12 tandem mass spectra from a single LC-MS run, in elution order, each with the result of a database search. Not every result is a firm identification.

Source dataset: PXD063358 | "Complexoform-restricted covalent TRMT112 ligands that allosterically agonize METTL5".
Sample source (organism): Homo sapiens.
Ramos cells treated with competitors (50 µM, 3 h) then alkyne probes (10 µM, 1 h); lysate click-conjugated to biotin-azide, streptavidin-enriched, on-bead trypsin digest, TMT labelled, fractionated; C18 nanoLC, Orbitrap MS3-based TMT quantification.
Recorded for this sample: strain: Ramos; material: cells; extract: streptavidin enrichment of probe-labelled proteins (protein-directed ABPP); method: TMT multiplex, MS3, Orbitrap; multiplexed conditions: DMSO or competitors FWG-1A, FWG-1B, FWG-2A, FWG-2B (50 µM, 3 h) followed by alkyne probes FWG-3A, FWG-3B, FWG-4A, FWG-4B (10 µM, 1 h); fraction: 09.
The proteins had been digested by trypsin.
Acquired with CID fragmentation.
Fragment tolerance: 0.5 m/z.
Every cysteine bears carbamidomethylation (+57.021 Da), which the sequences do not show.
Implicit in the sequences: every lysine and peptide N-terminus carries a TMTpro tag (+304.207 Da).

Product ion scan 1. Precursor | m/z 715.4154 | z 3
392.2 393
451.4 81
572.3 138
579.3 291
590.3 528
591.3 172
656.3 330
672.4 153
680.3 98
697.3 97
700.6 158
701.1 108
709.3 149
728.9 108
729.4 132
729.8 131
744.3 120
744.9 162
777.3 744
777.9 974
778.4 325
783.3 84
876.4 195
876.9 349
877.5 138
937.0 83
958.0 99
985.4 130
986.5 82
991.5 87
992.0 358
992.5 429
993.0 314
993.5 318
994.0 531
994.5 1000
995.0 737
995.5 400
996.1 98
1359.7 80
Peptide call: SPTPPPSSKPSSIPR isolated at M+1
Confidence in the match: 99%
Alternatives: nothing close
Calculated monoisotopic mass: 2142.2294 Da; Precursor neutral mass: 2143.224 Da (M+1 peak); Stretches of unproven order: P2-T3, P6-K9, P10-I13
Annotation: 392.2 (b1), 572.3 (b3-H2O), 590.3 (b3), 591.3 (b3 isotope), 656.3 (y6), 680.3 (y10++), 709.3 (parent-H2O+++), 729.4 (y11++), 744.3 (b9++), 777.9 (y12++), 876.9 (y14++), 937.0 (b13++), 985.4 (b14++), 1359.7 (y10)

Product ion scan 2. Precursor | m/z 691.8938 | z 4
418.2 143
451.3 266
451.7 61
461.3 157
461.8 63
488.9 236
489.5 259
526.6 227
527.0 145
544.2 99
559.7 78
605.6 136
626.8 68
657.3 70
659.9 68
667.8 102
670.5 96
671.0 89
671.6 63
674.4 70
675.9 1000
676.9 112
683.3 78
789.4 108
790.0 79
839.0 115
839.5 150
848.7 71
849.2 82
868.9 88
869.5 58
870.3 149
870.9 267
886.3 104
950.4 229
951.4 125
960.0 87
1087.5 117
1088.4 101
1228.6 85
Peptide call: ALKPPHVILVHGEQNEM[Oxidation]AR isolated at M+1
Confidence in the match: 99%
Alternatives: nothing close
Calculated monoisotopic mass: 2762.5511 Da; Precursor neutral mass: 2763.546 Da (M+1 peak); Stretches of unproven order: A1-L2, K3-H6, V7-L9, G12-R19
Annotation: 461.3 (a2 or b3++), 489.5 (b2), 527.0 (b9+++), 544.2 (y9++), 605.6 (b11+++), 626.8 (b6++), 789.4 (b9++), 839.5 (b10++), 950.4 (y8), 951.4 (y8 isotope), 1087.5 (y9), 1088.4 (y9 isotope)

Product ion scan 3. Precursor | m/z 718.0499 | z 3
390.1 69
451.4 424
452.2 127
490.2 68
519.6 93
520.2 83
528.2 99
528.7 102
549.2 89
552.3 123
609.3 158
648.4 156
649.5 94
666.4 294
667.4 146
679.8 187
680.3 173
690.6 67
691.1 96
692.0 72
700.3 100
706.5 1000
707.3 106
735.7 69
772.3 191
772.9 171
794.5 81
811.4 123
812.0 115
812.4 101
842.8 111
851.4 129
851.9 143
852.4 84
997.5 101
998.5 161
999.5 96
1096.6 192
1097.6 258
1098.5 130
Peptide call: ELYTWVNM[Oxidation]QGGTK isolated at M+1
Confidence in the match: 95%
Alternatives: ELYTWVN[Deamidated]M[Oxidation]QGGTK (prob. 5%)
Calculated monoisotopic mass: 2150.1327 Da; Precursor neutral mass: 2151.128 Da (M+1 peak); Stretches of unproven order: E1-T4, N7-M8
Annotation, assuming the first: 451.4 (y1), 452.2 (y1 isotope), 528.7 (y7++), 549.2 (b6++), 552.3 (y2), 609.3 (y3), 648.4 (y4-H2O), 666.4 (y4), 667.4 (y4 isotope), 679.8 (b8++), 772.3 (b10++), 794.5 (y5), 811.4 (b4), 997.5 (b5), 1096.6 (b6)

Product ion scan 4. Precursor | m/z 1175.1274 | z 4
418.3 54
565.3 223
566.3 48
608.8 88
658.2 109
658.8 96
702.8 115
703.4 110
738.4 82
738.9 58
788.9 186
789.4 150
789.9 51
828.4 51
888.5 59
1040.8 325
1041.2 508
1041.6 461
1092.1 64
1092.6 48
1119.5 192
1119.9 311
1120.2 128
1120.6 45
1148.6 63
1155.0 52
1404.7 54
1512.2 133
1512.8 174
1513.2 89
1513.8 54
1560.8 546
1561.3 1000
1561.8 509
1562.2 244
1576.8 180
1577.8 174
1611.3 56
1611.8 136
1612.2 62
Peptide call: IFPPETSASVAATPPPSTASAPAAVNSSASADKPLSNM[Oxidation]K isolated at M+1
Confidence in the match: 60%
Alternatives: anything else (prob. 40%)
Precursor neutral mass: 4696.480 Da (M+1 peak)
Annotation: 418.3 (b1), 565.3 (b2), 566.3 (b2 isotope), 702.8 (b11++), 738.4 (b12++), 788.9 (b13++), 888.5 (b5), 1041.2 (y26+++), 1119.5 (a8), 1155.0 (y30+++), 1404.7 (b11), 1512.8 (y25++), 1561.3 (y26++), 1576.8 (b13), 1577.8 (b13 isotope), 1611.8 (y27++)

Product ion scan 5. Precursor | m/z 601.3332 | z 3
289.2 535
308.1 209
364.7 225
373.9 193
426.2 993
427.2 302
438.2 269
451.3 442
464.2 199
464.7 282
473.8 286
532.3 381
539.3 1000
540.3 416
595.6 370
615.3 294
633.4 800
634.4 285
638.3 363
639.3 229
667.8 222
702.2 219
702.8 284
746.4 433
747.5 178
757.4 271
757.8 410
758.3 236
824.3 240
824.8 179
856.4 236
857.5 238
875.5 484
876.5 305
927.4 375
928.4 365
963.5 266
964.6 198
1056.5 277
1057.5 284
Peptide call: VQTLEAW[Dioxidation]VIHGGR
Confidence in the match: 90%
Alternatives: nothing close
Calculated monoisotopic mass: 1800.9807 Da; Precursor neutral mass: 1800.978 Da; Stretches of unproven order: V1-Q2, G11-R13
Annotation: 289.2 (y3), 373.9 (b4++), 426.2 (y4), 427.2 (y4 isotope), 438.2 (b5++), 464.2 (y8++), 473.8 (b6++), 532.3 (b2), 539.3 (y5), 540.3 (y5 isotope), 595.6 (parent-H2O+++), 615.3 (b3-H2O), 633.4 (b3), 634.4 (b3 isotope), 638.3 (y6), 746.4 (b4), 747.5 (b4 isotope), 757.8 (b10++), 856.4 (y7), 857.5 (b5-H2O), 875.5 (b5), 876.5 (b5 isotope), 927.4 (y8), 1056.5 (y9)

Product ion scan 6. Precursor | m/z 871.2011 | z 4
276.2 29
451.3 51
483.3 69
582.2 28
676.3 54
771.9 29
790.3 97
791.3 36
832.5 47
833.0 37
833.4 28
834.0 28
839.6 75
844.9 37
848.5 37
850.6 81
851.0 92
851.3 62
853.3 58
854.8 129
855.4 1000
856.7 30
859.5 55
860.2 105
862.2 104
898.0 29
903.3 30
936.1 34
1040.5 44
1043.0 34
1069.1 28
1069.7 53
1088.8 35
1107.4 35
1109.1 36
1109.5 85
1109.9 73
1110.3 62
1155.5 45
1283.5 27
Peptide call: EVKPTVQCICM[Oxidation]NLQDHLNGLTETR isolated at M+1
Confidence in the match: 99%
Alternatives: nothing close
Calculated monoisotopic mass: 3479.7820 Da; Precursor neutral mass: 3480.775 Da (M+1 peak); Stretches of unproven order: E1-K3, P4-V6, Q7-I9, C10-N12, G19-E22, T23-R24
Annotation: 276.2 (y2), 483.3 (b3++), 676.3 (y6), 790.3 (y7), 791.3 (y7 isotope), 832.5 (b9++), 860.2 (b16+++), 903.3 (y8), 1040.5 (y9), 1043.0 (b12++), 1109.9 (y18++), 1155.5 (y10), 1283.5 (y11)

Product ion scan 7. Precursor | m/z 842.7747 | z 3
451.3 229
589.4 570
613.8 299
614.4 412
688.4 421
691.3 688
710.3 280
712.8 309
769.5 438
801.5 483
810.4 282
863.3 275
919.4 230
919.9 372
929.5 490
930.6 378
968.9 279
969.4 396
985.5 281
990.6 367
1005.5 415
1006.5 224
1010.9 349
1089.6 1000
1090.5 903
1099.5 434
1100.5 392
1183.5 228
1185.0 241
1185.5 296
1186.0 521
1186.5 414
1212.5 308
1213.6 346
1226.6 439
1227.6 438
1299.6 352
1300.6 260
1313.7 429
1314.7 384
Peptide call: QEEFFNLSHCQLVTLISR isolated at M+1
Confidence in the match: 98%
Alternatives: nothing close
Calculated monoisotopic mass: 2524.3069 Da; Precursor neutral mass: 2525.302 Da (M+1 peak); Stretches of unproven order: Q1-E3, T14-R18
Annotation: 589.4 (y5), 613.8 (y10++), 688.4 (y6), 691.3 (b3), 710.3 (b9-NH3++ or b9-H2O++), 801.5 (y7), 810.4 (a4), 863.3 (b11++), 919.9 (b12++), 929.5 (y8), 969.4 (b13++), 985.5 (b5), 1089.6 (y9), 1099.5 (b6), 1212.5 (b7), 1226.6 (y10), 1299.6 (b8), 1300.6 (b8 isotope), 1313.7 (y11), 1314.7 (y11 isotope)

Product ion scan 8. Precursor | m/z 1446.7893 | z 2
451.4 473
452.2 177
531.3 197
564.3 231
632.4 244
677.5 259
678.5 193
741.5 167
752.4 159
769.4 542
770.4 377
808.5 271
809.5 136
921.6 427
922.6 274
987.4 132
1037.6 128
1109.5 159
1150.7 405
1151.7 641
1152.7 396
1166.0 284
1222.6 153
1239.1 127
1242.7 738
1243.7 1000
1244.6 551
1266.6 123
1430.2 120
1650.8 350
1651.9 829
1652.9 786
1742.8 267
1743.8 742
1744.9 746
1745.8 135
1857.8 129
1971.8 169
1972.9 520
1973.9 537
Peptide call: IITHPNFN[Deamidated]GNTLDNDIMLIK
Confidence in the match: 85%
Alternatives: anything else (prob. 15%)
Calculated monoisotopic mass: 2891.5712 Da; Precursor neutral mass: 2891.564 Da; Stretches of unproven order: I1-I2, P5-N8, G9-D13, N14-D15
Annotation: 451.4 (y1), 452.2 (y1 isotope), 531.3 (b2), 564.3 (y2), 632.4 (b3), 677.5 (y3), 741.5 (a4), 752.4 (b4-NH3), 769.4 (b4), 808.5 (y4), 809.5 (y4 isotope), 921.6 (y5), 922.6 (y5 isotope), 1109.5 (b7-H2O), 1150.7 (y7), 1242.7 (b8), 1650.8 (y12), 1742.8 (b13), 1971.8 (b15)

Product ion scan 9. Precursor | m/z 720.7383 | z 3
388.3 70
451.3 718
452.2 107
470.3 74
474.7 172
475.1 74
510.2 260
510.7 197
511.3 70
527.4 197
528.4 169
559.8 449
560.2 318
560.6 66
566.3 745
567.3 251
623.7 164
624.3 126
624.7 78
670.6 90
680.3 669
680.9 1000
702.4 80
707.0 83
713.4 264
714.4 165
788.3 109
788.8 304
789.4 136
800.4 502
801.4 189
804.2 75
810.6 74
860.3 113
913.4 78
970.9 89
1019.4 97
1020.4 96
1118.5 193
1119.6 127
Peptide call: IQAMEAAVQLSFDK isolated at M+1
Confidence in the match: 99%
Alternatives: nothing close
Calculated monoisotopic mass: 2158.1953 Da; Precursor neutral mass: 2159.193 Da (M+1 peak); Stretches of unproven order: I1-A6
Annotation: 451.3 (y1), 452.2 (y1 isotope), 474.7 (b6++), 510.2 (b7++), 559.8 (b8++), 566.3 (y2), 567.3 (y2 isotope), 623.7 (b9++), 680.3 (b10++), 713.4 (y3), 800.4 (y4), 801.4 (y4 isotope), 913.4 (y5), 1019.4 (b7), 1118.5 (b8), 1119.6 (b8 isotope)

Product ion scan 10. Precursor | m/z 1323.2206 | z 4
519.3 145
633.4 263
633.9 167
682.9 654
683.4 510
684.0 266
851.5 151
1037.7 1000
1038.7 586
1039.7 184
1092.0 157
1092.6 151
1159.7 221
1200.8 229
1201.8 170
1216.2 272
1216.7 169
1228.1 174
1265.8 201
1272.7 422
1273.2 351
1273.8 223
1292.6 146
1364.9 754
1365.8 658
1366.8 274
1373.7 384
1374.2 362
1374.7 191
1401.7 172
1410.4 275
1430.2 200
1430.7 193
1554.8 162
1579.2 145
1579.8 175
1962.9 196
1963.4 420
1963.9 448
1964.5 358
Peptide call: KNPFGLVPVLEN[Deamidated]SQGQLIYESAITCEYLDEAYPGKK isolated at M+1
Confidence in the match: 35%
Alternatives: KNPFGLVPVLENSQGQ[Deamidated]LIYESAITCEYLDEAYPGKK isolated at M+1 (prob. 25%); KNPFGLVPVLENSQGQLIYESAITCEYLDEAYPGKK isolated at M+2 (prob. 15%); KNPFGLVPVLENSQ[Deamidated]GQLIYESAITCEYLDEAYPGKK isolated at M+1 (prob. 10%); anything else (prob. 15%)
Precursor neutral mass: 5288.853 Da (M+1 peak)
Annotation, assuming the first: 519.3 (y4++), 633.4 (b6++), 682.9 (b7++), 851.5 (b2), 1037.7 (y4), 1038.7 (y4 isotope), 1092.0 (y13++), 1159.7 (b16++), 1200.8 (y5), 1201.8 (y5 isotope), 1216.2 (b17++), 1265.8 (b6), 1272.7 (b18++), 1364.9 (b7), 1365.8 (b7 isotope), 1373.7 (y18++), 1430.2 (y19++), 1554.8 (b23++), 1579.2 (y22++), 1963.4 (y29++)

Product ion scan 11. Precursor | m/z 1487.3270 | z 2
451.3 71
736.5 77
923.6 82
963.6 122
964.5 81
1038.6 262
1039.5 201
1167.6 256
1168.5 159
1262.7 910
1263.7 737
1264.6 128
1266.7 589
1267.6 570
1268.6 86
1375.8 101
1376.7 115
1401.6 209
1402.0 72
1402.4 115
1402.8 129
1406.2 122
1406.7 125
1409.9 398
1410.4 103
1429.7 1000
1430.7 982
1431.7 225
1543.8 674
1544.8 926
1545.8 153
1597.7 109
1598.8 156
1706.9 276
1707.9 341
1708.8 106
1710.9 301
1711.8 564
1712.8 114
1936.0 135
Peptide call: LLSSAFDEVYPALPSDVQTAIK isolated at M+1
Confidence in the match: 90%
Alternatives: nothing close
Calculated monoisotopic mass: 2971.6403 Da; Precursor neutral mass: 2972.639 Da (M+1 peak); Stretches of unproven order: L1-F6, P11-A12, P14-D16, V17-Q18, T19-I21
Annotation: 451.3 (y1), 736.5 (y4), 923.6 (b6), 963.6 (y6), 964.5 (y6 isotope), 1038.6 (b7), 1039.5 (b7 isotope), 1167.6 (b8), 1168.5 (b8 isotope), 1262.7 (y9), 1263.7 (y9 isotope), 1266.7 (b9), 1267.6 (b9 isotope), 1375.8 (y10), 1401.6 (a10), 1429.7 (b10), 1430.7 (b10 isotope), 1543.8 (y12), 1597.7 (b12), 1706.9 (y13), 1707.9 (y13 isotope), 1710.9 (b13)

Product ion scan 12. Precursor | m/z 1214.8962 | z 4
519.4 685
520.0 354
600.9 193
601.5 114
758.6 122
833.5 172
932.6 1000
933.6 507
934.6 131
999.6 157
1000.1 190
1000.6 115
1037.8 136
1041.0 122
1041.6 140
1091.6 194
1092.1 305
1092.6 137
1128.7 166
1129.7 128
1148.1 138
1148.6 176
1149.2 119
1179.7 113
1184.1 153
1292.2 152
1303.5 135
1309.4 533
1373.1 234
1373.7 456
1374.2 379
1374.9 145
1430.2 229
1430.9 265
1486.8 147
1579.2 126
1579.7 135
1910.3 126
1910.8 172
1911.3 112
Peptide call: NPFGLVPVLENSQGQLIYESAITCEYLDEAYPGKK isolated at M+1
Confidence in the match: 85%
Alternatives: anything else (prob. 15%)
Calculated monoisotopic mass: 4854.5612 Da; Precursor neutral mass: 4855.556 Da (M+1 peak); Stretches of unproven order: N1-L5, P7-V8, L9-Q13, G14-Q15, E19-A21, C24-L27, D28-A30, P32-K35
Annotation: 519.4 (y4++), 600.9 (y5++), 758.6 (y8++), 833.5 (b5), 932.6 (b6), 933.6 (b6 isotope), 999.6 (b16++), 1037.8 (y4), 1041.0 (y12++), 1091.6 (y13++), 1128.7 (b8), 1129.7 (b8 isotope), 1148.1 (y14++), 1292.2 (y17++), 1373.7 (y18++), 1430.2 (y19++), 1486.8 (y20++), 1579.2 (y22++), 1910.3 (b31++)